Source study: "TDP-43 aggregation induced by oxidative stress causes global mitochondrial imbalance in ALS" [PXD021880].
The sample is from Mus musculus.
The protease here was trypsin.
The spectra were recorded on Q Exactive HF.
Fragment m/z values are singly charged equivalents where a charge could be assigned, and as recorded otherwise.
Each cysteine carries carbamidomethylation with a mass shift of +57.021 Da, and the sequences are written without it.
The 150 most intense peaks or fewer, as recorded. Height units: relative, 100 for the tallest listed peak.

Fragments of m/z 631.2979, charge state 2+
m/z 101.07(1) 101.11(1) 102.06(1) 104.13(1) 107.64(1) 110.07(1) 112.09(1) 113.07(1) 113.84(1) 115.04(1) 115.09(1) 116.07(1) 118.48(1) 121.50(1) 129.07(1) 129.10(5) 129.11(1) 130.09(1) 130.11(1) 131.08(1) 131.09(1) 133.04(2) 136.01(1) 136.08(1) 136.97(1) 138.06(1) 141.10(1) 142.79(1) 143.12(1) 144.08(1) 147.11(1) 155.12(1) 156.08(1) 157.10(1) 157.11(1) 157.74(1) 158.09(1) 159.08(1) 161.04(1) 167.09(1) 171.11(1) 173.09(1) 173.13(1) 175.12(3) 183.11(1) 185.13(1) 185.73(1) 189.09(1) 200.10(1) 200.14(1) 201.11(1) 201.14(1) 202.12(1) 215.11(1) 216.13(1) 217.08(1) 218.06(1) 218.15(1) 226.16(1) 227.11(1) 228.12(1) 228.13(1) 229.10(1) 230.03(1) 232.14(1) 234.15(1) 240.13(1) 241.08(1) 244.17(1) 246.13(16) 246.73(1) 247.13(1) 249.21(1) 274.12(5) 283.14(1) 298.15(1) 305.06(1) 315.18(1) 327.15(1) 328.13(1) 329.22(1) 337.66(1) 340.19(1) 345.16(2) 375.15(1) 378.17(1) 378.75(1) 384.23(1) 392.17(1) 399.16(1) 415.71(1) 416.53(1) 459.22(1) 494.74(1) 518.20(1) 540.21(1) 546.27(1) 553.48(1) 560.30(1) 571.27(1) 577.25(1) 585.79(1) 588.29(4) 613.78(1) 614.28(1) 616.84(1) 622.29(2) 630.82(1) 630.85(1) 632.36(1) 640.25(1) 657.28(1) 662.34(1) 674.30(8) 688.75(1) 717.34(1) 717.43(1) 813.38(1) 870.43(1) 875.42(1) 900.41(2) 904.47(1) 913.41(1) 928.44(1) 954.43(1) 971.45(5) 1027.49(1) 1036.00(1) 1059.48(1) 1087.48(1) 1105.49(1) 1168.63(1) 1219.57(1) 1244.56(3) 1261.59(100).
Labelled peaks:
175.12 y1 +R
232.14 y2 +G
392.17 y3 +C
577.25 y5 +GQ
674.30 y6 +P
337.66 y6^2+
415.71 y7^2+ +R
459.22 y8^2+ +S
494.74 y9^2+ +A
274.12 b2 +CI
345.16 b3 +A
588.29 b5 +SR
870.43 b8 +PGQ
1087.48 b10 +CG
157.11 y1-H2O
158.09 y1-NH3
215.11 y2-NH3
375.15 y3-NH3
657.28 y6-NH3
813.38 y7-NH3
900.41 y8-NH3
971.45 y9-NH3
327.15 b3-H2O
571.27 b5-NH3
133.04 a1
246.13 a2
560.30 a5
1059.48 a10
622.29 prec-H2O^2+
1261.59 prec
283.14 PGQ internal
315.18 ASR internal
101.07 Q immonium
112.09 R-NH3 immonium
129.11 R immonium
247.13 a2 isotope
Best hit: CIASRPGQCGR (prob. 90%)
PTMs: only the fixed ones
Monoisotopic mass: 1260.5816 Da
Precursor mass error: -0.2 ppm
Intensity explained: 83%
Bond coverage: 8 of 10
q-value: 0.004
Protein match: Small ribosomal subunit protein eS8 (Rps8, P62242)
Organism: Mus musculus
Measured neutral mass: 1260.581 Da